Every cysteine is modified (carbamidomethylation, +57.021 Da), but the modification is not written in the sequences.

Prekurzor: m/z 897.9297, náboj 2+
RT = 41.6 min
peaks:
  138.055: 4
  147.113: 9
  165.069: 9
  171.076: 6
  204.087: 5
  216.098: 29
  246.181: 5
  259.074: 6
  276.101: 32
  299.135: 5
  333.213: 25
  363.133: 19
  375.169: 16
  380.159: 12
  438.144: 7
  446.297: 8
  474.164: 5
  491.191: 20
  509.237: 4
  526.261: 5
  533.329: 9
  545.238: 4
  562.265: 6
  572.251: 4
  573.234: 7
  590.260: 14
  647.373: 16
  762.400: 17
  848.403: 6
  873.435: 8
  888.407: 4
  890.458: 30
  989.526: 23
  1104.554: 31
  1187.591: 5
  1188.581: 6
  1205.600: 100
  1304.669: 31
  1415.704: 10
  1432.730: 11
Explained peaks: 147.113: y1 | 246.181: y2 | 333.213: y3 | 446.297: y4 | 533.329: y5 | 647.373: y6 | 762.400: y7 | 890.458: y8 | 989.526: y9 | 1104.554: y10 | 1205.600: y11 | 1304.669: y12 | 1432.730: y13 | 216.098: b2 | 363.133: b3 | 491.191: b4 | 590.260: b5 | 873.435: y8-17 | 1187.591: y11-18 | 1188.581: y11-17 | 1415.704: y13-17 | 299.135: b3-64 | 474.164: b4-17 | 526.261: b5-64 | 572.251: b5-18 | 573.234: b5-17 | 562.265: a5 | 276.101: internal-QM[+15.9949] | 375.169: internal-M[+15.9949]QV
Candidate: SQM[+15.9949]QVTDVQDNSISVK [99%]
Chemical formula: C72H123N21O30S; Theoretical neutral mass: 1793.8465 Da; Precursor error: -0.9 ppm; Backbone bonds with an ion: 14 of 15; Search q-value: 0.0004; Protein's organism: Homo sapiens; Precursor neutral mass: 1793.845 Da; Specificity: one end was not made by the enzyme; Order not fixed by the main ion series: S1-Q2

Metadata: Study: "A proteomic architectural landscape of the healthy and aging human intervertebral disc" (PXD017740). Sampled organism(s): Homo sapiens. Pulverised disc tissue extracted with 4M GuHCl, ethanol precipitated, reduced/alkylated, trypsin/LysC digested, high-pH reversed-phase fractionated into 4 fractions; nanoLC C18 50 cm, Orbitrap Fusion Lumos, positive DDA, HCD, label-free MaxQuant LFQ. Experimental condition: material: intervertebral disc; extract: 4M guanidine hydrochloride extract, tryptic peptides; fraction: high pH reversed-phase fraction 2. The proteins had been digested by trypsin. Instrument: Orbitrap Fusion Lumos; fragmentation: HCD.